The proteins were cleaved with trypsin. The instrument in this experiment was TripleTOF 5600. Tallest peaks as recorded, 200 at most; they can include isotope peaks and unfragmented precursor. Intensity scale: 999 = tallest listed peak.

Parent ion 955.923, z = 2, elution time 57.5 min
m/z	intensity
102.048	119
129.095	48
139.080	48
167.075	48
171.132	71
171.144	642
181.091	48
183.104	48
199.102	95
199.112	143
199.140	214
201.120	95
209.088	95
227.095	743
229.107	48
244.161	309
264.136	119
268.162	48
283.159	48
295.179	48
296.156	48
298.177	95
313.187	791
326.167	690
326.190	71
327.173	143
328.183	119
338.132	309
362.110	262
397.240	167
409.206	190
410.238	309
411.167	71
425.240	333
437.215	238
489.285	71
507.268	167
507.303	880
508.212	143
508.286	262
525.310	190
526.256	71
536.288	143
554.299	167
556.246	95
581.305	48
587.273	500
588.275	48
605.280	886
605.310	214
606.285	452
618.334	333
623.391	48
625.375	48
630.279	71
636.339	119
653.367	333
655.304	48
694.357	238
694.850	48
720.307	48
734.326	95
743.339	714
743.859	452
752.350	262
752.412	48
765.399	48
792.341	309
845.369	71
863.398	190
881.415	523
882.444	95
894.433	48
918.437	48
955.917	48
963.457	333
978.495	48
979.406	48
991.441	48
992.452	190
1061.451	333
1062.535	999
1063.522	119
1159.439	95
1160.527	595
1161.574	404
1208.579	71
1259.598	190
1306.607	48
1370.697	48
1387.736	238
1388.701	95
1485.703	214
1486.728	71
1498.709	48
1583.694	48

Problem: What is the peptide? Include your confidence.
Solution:
1) VVEPEVVS[+79.9663]EEEPPS[+79.9663]PK (prob. 0.99)

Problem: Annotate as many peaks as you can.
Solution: 605.28 = y5; 313.19 = y3-98; 743.34 = y13-98(2+); 326.17 = internal VEP; 606.29 = y5 isotope; 425.24 = b4; 244.16 = y2; 410.24 = y4-98; 362.11 = internal PPS[+79.9663]; 199.14 = b2; 397.24 = a4; 327.17 = internal VEP isotope; 508.21 = y4; 328.18 = b3; 636.34 = y6-98; 734.33 = y6; 411.17 = y3; 630.28 = y11-98(2+); 1208.58 = b11-98; 752.41 = b7; 894.43 = y8-98

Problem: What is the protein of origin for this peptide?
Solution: Uncharacterized protein (CHLRE_01g004400v5, A8JG05), residues 119 to 134.

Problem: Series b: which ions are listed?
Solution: b2, b3, b4 and b7.

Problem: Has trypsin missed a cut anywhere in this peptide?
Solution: None.

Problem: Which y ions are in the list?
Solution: y2, y3, y4, y5 and y6.